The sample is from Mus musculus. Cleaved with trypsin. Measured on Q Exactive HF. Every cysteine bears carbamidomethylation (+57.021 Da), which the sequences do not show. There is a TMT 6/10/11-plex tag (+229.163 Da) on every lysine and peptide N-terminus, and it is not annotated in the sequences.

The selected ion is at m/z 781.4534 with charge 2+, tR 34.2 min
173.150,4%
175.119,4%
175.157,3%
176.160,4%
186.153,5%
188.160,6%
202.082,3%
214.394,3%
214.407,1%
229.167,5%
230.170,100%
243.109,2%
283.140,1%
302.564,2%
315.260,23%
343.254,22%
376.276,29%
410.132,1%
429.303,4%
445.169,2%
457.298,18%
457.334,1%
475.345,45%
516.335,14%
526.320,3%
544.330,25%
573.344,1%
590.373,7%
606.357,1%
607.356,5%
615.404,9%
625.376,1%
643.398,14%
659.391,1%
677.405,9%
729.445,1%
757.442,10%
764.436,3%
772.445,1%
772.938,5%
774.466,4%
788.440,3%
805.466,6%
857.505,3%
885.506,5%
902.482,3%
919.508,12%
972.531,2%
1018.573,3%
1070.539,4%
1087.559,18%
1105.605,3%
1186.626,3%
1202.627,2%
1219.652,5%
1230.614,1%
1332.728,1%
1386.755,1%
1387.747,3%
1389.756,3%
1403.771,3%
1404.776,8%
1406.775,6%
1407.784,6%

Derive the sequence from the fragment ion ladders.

Precursor: m/z 781.4534; charge: 2+; neutral mass: 1560.892 Da.

The y ions, taken from the C-terminus, build up from water plus a proton (19.018):
y1 376.276: +357.258 = K(+229.16)
y2 475.345: +99.069 = V
y3 590.373: +115.028 = D
y4 677.405: +87.032 = S
y5 805.466: +128.061 = Q
y6 919.508: +114.042 = N
y7 1018.573: +99.065 = V
y8 1105.605: +87.032 = S
y9 1219.652: +114.047 = N
Delta (MH+ - last y): 342.25 = L/I with the terminal +229.16

The b ions, taken from the N-terminus, build up from a proton (1.007):
b1 343.254: +342.247 = L/I with the terminal +229.16
b2 457.298: +114.044 = N
b3 544.330: +87.032 = S
b4 643.398: +99.068 = V
b5 757.442: +114.044 = N
b6 885.506: +128.064 = Q
b7 972.531: +87.025 = S
b8 1087.559: +115.028 = D
b9 1186.626: +99.067 = V
MH+ minus water minus the last b ion: 357.26 = K(+229.16)

The peptide INSVNQSDVK is the match, with a theoretical mass of 1560.888 Da. The masses do not tell L from I, so that choice is not read from the ladders.

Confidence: confident
Peak annotations: 230.170 tag ion | 475.345 y2 | 376.276 y1 | 544.330 b3 | 315.260 a1 | 343.254 b1 | 1087.559 b8 | 457.298 b2 | 516.335 a3 | 643.398 b4 | 919.508 y6 | 757.442 b5 | 615.404 a4 | 677.405 y4 | 590.373 y3 | 805.466 y5 | 885.506 b6 | 1219.652 y9 | 772.938 precursor-17^2 | 1070.539 b8-17 | 429.303 a2 | 1186.626 b9 | 857.505 a6 | 788.440 y5-17 | 526.320 b3-18 | 902.482 y6-17 | 1018.573 y7 | 202.082 internal NS | 1105.605 y8 | 972.531 b7 | 1202.627 y9-17 | 243.109 internal NQ | 445.169 internal NQSD | 729.445 a5 | 573.344 y3-17 | 457.334 y2-18 | 659.391 y4-18 | 772.445 precursor-18^2